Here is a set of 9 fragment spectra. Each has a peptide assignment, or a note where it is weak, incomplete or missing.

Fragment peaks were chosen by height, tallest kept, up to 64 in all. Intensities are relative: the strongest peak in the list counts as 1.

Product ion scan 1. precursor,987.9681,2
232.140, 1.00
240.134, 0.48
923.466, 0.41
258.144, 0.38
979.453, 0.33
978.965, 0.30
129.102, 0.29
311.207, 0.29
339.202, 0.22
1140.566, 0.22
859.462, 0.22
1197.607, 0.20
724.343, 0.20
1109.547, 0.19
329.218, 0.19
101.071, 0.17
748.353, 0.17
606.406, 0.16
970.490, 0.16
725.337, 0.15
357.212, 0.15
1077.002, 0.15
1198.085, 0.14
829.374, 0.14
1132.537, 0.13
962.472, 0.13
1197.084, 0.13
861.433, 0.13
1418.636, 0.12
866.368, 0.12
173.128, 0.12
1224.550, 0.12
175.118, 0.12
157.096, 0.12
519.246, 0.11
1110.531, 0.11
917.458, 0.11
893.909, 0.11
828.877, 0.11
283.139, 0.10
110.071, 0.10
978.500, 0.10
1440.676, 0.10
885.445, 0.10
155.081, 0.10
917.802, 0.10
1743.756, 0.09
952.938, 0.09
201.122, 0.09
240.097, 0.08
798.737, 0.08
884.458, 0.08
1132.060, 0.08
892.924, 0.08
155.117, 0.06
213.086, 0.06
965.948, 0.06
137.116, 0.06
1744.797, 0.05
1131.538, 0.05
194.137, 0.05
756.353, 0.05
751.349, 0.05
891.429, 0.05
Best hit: ATQQQH(+57.02)DFTLTQTADGR [70%]
Precursor neutral mass: 1973.922 Da
Explained peaks: {"y1": 175.118, "y2": 232.140, "y5": 519.246, "y7": 748.353, "y8": 861.433, "y9": 962.472, "y10": 1109.547, "y12": 1418.636, "b6": 751.349, "b7": 866.368, "b15": 1743.756, "y14-H2O²⁺": 828.877, "y14-NH3²⁺": 829.374, "y15-H2O²⁺": 892.924, "b2-H2O": 155.081, "b3-H2O": 283.139, "p-H2O²⁺": 978.965, "p-NH3²⁺": 979.453, "imm. Q": 101.071, "imm. H": 110.071}

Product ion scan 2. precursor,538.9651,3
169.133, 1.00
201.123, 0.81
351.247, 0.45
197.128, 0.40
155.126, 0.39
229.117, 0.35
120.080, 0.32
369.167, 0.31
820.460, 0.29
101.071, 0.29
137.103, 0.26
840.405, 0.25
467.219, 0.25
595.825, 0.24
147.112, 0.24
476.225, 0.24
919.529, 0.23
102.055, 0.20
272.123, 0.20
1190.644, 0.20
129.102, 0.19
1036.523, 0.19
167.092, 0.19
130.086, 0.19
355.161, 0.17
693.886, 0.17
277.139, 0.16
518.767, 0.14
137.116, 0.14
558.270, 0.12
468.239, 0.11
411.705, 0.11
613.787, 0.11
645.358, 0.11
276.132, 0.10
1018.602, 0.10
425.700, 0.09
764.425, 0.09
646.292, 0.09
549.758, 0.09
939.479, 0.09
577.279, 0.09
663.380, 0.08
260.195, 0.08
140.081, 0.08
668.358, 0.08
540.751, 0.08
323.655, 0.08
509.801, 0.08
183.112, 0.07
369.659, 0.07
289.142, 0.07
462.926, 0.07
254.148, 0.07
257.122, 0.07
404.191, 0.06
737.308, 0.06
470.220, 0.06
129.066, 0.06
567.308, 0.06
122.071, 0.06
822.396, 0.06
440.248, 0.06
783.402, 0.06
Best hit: VEPVGDVVSTR(+10.01)DPVK(+8.01) [99%]
Cleavages seen: 8 of 14
Precursor neutral mass: 1613.873 Da
Explained peaks: {"y1": 155.126, "y3": 351.247, "y7": 820.460, "y8": 919.529, "y9": 1018.602, "y9²⁺": 509.801, "y11": 1190.644, "y11²⁺": 595.825, "y12²⁺": 645.358, "y13²⁺": 693.886, "y13³⁺": 462.926, "b2": 229.117, "y1-H2O": 137.116, "a2": 201.123, "internal PVG": 254.148, "internal VGD": 272.123, "internal PVGDV": 468.239, "internal STR(+10.01)D": 470.220, "internal PVGDVV": 567.308, "imm. E": 102.055}

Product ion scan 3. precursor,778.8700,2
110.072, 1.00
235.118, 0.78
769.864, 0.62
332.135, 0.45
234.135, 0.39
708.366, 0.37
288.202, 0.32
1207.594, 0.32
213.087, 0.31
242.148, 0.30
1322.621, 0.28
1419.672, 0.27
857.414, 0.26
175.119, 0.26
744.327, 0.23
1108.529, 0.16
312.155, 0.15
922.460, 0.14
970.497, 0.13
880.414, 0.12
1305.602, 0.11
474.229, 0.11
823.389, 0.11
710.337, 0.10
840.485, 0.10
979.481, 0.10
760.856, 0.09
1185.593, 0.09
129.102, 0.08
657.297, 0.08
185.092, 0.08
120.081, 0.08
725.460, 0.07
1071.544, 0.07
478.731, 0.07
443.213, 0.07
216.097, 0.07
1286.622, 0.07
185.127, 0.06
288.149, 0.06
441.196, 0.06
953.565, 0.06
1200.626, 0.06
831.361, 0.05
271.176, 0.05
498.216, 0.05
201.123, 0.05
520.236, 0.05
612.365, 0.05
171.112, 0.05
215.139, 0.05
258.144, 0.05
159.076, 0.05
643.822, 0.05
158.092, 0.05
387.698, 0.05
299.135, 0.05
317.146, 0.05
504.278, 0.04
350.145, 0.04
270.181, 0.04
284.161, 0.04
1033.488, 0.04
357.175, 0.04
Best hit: HPDVEVD(+57.02)GFSELR [45%]; alternatively HPDVE(+57.02)VDGFSELR [25%]
Positional isomers that this scan does not fully resolve.
Precursor neutral mass: 1555.725 Da
Explained peaks, assuming the first: {"y1": 175.119, "y2": 288.202, "y4": 504.278, "y6": 708.366, "y7": 880.414, "y8": 979.481, "y9": 1108.529, "y10": 1207.594, "y11": 1322.621, "y12": 1419.672, "y12²⁺": 710.337, "b2": 235.118, "b3": 350.145, "y1-NH3": 158.092, "y2-NH3": 271.176, "y11-NH3": 1305.602, "b3-H2O": 332.135, "b7-H2O": 831.361, "p-H2O²⁺": 769.864, "internal PD-CO": 185.092, "internal PD": 213.087, "internal PDV": 312.155, "internal PDVE": 441.196, "internal DVEV": 443.213, "imm. H": 110.072, "imm. F": 120.081}

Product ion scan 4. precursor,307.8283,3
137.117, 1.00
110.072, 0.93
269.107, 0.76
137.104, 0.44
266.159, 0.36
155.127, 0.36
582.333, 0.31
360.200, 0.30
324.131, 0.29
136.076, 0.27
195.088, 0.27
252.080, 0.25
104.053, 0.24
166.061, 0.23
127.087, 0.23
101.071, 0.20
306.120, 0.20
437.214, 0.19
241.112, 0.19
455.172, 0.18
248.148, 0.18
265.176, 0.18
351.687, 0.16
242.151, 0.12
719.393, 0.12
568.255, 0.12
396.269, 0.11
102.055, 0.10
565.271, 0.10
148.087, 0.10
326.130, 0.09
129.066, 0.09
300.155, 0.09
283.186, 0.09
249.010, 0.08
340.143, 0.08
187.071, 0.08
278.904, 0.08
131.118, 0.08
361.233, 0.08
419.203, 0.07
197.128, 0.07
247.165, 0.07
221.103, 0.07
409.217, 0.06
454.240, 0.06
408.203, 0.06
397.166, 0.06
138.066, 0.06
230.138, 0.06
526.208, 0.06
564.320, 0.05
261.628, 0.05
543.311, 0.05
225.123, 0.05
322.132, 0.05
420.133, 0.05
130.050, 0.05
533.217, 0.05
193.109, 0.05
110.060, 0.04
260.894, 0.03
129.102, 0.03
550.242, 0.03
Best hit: AMHGELQK(+8.01) [99%]
Cleavages seen: 6 of 7
Precursor neutral mass: 920.463 Da
Explained peaks: {"y1": 155.127, "y2": 283.186, "y3": 396.269, "y5": 582.333, "y6": 719.393, "y6²⁺": 360.200, "b3": 340.143, "b4": 397.166, "b5": 526.208, "y1-H2O": 137.117, "y2-H2O": 265.176, "y2-NH3": 266.159, "y5-H2O": 564.320, "y6-NH3²⁺": 351.687, "b3-H2O": 322.132, "internal GEL": 300.155, "internal HGE-H2O": 306.120, "internal HGE": 324.131, "internal MHG": 326.130, "internal HGEL": 437.214, "internal MHGE": 455.172, "imm. Q": 101.071, "imm. E": 102.055, "imm. M": 104.053, "imm. H": 110.072}

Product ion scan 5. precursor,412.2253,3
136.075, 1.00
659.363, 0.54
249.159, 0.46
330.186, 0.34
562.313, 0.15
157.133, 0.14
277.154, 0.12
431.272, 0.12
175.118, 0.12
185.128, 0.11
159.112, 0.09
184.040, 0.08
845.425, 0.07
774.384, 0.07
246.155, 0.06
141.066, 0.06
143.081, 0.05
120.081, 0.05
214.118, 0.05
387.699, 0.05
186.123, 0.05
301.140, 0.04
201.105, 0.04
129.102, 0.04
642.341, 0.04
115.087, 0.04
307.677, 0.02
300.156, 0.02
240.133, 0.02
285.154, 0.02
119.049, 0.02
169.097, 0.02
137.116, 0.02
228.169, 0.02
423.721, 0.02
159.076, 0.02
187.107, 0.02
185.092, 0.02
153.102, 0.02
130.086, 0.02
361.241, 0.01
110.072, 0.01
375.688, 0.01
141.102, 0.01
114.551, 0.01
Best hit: LYLADPMK(+57.02)AR [75%]
Precursor neutral mass: 1233.654 Da
Explained peaks: {"y1": 175.118, "y2": 246.155, "y3": 431.272, "y4": 562.313, "y5": 659.363, "y5²⁺": 330.186, "y6": 774.384, "y6²⁺": 387.699, "y7": 845.425, "b2": 277.154, "y5-NH3": 642.341, "a2": 249.159, "internal LA-CO": 157.133, "internal LA": 185.128, "internal LAD": 300.156, "imm. Y": 136.075}

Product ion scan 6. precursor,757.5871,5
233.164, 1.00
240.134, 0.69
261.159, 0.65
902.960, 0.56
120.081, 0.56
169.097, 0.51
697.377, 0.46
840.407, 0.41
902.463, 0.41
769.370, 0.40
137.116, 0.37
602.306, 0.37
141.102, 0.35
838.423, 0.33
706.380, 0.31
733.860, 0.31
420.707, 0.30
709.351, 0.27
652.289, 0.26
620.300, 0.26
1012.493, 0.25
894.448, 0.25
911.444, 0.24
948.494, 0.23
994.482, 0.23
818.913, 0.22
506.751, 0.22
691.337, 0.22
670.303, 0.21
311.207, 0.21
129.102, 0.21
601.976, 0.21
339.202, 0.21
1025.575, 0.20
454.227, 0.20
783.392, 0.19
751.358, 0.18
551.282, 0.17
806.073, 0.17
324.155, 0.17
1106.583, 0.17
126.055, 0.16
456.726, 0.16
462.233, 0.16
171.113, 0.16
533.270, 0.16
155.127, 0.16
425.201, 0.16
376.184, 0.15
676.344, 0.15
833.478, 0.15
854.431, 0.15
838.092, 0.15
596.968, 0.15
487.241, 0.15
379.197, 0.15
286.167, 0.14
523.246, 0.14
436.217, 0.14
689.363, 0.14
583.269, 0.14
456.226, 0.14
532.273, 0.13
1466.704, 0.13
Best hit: IFPPETSASVAATPPPSTASAPAAVNSSASADK(+8.01)PLSNMK(+8.01) [90%]
Cleavages seen: 10 of 38
Precursor neutral mass: 3782.899 Da
Explained peaks: {"y1": 155.127, "y2": 286.167, "y4": 487.241, "y6": 697.377, "y7": 833.478, "y10": 1106.583, "y13²⁺": 676.344, "y18²⁺": 902.463, "y18³⁺": 601.976, "y26³⁺": 838.092, "b2": 261.159, "y1-H2O": 137.116, "a2": 233.164, "internal APA": 240.134, "internal PPE": 324.155, "internal PAAV": 339.202, "internal PPPS": 379.197, "internal PPET": 425.201, "internal PPSTA": 454.227, "internal PPPSTA": 551.282, "internal PPETSA": 583.269, "imm. F": 120.081, "y18³⁺ 13C": 602.306, "y26³⁺ 13C": 838.423, "y18²⁺ 13C": 902.960}

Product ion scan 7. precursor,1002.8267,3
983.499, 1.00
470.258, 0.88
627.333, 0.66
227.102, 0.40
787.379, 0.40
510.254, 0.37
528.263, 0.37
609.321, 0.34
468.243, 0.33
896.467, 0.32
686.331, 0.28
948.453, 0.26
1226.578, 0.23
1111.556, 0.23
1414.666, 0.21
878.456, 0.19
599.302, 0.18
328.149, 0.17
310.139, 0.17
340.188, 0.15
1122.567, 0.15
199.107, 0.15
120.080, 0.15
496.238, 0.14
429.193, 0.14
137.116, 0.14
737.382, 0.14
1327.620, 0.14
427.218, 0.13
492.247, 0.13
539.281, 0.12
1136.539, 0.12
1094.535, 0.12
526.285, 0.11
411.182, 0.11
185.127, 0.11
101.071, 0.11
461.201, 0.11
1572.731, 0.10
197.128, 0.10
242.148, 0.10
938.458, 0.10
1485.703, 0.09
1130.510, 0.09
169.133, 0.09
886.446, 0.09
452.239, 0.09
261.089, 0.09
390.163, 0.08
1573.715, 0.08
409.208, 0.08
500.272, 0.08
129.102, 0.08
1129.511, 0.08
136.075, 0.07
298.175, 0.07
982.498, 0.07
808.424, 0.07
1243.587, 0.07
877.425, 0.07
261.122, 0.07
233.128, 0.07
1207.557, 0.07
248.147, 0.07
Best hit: TPETVVPTAPELQASASTDQPVTSEPTSR(+10.01) [99%]
Cleavages seen: 20 of 28
Precursor neutral mass: 3005.458 Da
Explained peaks: {"y1": 185.127, "y4": 470.258, "y5": 599.302, "y6": 686.331, "y7": 787.379, "y8": 886.446, "y9": 983.499, "y10": 1111.556, "y11": 1226.578, "y12": 1327.620, "y13": 1414.666, "y14": 1485.703, "y15": 1572.731, "b2": 199.107, "b3": 328.149, "b4": 429.193, "b5": 528.263, "b6": 627.333, "b9": 896.467, "b11": 1122.567, "y10-NH3": 1094.535, "b3-H2O": 310.139, "b4-H2O": 411.182, "b5-H2O": 510.254, "b6-H2O": 609.321, "b9-H2O": 878.456, "a5": 500.272, "internal VP-CO": 169.133, "internal VP": 197.128, "internal PE": 227.102, "internal LQ": 242.148, "internal VPT": 298.175, "internal PEL": 340.188, "internal PETV": 427.218, "internal PELQ": 468.243, "internal PTAPE": 496.238, "internal PETVV": 526.285, "internal PELQA": 539.281, "imm. Q": 101.071}

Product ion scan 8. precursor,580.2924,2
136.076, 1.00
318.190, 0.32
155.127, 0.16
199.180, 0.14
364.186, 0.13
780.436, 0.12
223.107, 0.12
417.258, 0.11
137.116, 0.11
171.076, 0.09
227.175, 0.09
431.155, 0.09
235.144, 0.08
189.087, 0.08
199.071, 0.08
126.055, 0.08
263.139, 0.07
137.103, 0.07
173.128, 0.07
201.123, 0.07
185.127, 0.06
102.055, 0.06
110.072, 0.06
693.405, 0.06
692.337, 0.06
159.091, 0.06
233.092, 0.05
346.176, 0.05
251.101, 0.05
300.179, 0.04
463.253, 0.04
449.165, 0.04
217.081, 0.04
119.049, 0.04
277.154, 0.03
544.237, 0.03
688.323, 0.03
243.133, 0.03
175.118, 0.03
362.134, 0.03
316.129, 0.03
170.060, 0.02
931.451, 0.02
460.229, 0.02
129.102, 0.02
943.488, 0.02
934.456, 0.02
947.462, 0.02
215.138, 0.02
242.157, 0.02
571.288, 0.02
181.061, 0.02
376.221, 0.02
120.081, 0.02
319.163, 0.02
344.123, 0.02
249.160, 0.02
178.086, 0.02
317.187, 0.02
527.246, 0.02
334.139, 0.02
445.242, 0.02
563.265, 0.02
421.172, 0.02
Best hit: ESYSIYVYK(+8.01) [99%]
Cleavages seen: 6 of 8
Precursor neutral mass: 1158.570 Da
Explained peaks: {"y1": 155.127, "y2": 318.190, "y3": 417.258, "y5": 693.405, "y6": 780.436, "b2": 217.081, "y1-H2O": 137.116, "y2-H2O": 300.179, "b2-H2O": 199.071, "b3-H2O": 362.134, "b4-H2O": 449.165, "a1": 102.055, "a2": 189.087, "p-H2O²⁺": 571.288, "internal SI-CO": 173.128, "internal SI": 201.123, "internal SY-CO": 223.107, "internal SY-H2O": 233.092, "internal YV-CO": 235.144, "internal IY-CO": 249.160, "internal SY": 251.101, "internal YV": 263.139, "internal IY": 277.154, "internal YSI-H2O": 346.176, "internal YSI": 364.186, "internal IYV": 376.221, "internal SIYV": 463.253, "internal YSIY": 527.246, "imm. Y": 136.076}

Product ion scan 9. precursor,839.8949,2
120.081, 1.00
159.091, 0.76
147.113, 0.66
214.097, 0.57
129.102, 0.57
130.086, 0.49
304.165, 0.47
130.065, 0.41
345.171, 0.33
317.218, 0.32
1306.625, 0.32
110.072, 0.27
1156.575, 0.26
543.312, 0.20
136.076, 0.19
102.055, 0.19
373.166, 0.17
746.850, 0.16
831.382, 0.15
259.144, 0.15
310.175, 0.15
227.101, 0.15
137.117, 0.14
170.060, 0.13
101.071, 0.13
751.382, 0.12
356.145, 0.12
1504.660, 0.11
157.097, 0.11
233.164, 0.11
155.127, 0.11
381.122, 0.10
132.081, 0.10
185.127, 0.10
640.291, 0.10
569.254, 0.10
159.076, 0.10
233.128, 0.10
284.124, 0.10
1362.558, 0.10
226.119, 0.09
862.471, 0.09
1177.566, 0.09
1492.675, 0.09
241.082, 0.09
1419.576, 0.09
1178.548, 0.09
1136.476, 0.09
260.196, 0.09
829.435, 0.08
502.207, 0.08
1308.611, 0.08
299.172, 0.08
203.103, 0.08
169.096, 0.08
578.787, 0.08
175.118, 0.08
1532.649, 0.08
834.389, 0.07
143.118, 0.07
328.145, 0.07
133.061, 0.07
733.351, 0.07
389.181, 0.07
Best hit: WWEE(+57.02)ERYPEGIK [35%]; alternatively WWEEE(+57.02)RYPEGIK [35%]
Positional isomers that this scan does not fully resolve.
Precursor neutral mass: 1677.775 Da
Explained peaks, assuming the first: {"y1": 147.113, "y2": 260.196, "y3": 317.218, "y5": 543.312, "y7": 862.471, "y9": 1177.566, "y10": 1306.625, "y11²⁺": 746.850, "b2": 373.166, "b3": 502.207, "b7": 1136.476, "b9": 1362.558, "b10": 1419.576, "y1-H2O": 129.102, "y1-NH3": 130.086, "a2": 345.171, "p-NH3²⁺": 831.382, "internal PEG": 284.124, "imm. E": 102.055, "imm. Y": 136.076, "imm. W": 159.091}

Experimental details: Origin (species): Homo sapiens. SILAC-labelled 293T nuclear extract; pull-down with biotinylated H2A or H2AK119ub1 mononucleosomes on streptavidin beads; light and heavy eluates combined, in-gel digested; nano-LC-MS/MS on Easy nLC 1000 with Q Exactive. The sample: strain: HEK293T; material: nuclear extract pull-down; extract: mononucleosome pull-down, in-gel digest; bait: H2AK119ub1 mononucleosome and unmodified H2A mononucleosome mixed. The enzyme used for digestion was trypsin. Instrument and fragmentation method: Q Exactive, HCD.